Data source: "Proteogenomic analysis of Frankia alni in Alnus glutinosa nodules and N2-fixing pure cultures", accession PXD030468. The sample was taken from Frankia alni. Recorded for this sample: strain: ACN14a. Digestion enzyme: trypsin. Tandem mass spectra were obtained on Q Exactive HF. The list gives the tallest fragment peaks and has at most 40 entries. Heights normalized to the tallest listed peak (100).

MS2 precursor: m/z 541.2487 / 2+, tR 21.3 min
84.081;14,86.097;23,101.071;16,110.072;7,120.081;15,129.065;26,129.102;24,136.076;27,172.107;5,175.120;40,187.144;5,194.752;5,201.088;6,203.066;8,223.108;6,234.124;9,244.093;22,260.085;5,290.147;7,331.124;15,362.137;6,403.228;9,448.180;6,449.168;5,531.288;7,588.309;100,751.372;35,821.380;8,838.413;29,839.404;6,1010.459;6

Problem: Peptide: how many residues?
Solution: Peptide length = 10 residues.

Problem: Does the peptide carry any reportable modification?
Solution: None.

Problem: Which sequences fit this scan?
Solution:
- AGDSYGQLDR 99%

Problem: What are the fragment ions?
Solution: imm L/I 86.097 | a_2 101.071 | b_2 129.065 | imm Y 136.076 | y_1 175.120 | DS internal 203.066 | b_3 244.093 | GDS internal 260.085 | y_2 290.147 | b_4 331.124 | y_3 403.228 | y_4 531.288 | y_5 588.309 | y_6 751.372 | y_7-17 821.380 | y_7 838.413 | y_9 1010.459

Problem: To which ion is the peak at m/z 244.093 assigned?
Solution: m/z 244.093 represents b_3, namely the first 3 residues (AGD), charge 1+.

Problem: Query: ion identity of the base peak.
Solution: The peak at m/z 588.309 belongs to y_5, i.e. the last 5 residues (GQLDR), charge 1+.

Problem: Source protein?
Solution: Nitrogen fixation protein (FRAAL6807, Q0RAW0), residues 17 to 26.

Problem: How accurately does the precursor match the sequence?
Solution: Calculated m/z: 541.2491; error: -0.7 ppm.